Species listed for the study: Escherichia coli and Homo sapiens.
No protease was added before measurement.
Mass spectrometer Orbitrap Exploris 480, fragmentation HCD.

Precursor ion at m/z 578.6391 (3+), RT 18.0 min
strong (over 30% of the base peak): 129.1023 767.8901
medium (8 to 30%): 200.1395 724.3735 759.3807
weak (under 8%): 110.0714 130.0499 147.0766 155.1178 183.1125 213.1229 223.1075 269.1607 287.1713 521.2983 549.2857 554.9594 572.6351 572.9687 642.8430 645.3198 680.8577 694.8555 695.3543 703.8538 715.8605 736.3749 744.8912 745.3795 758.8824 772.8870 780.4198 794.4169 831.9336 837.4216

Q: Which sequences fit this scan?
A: AKSYNEQRIRQNVQ
ID confidence: 99%

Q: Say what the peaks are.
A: 147.0766: y(1) +Q, 521.2983: y(8)++, 642.8430: y(10)++ +NE, 724.3735: y(11)++ +Y, 767.8901: y(12)++ +S, 831.9336: y(13)++ +K, 554.9594: y(13)+++, 200.1395: b(2) +AK, 287.1713: b(3) +S, 744.8912: b(12)++, 794.4169: b(13)++ +V, 130.0499: y(1)-NH3, 715.8605: y(11)-NH3++, 758.8824: y(12)-H2O++, 759.3807: y(12)-NH3++, 183.1125: b(2)-NH3, 269.1607: b(3)-H2O, 736.3749: b(12)-NH3++, 572.6351: p-H2O+++, 572.9687: p-NH3+++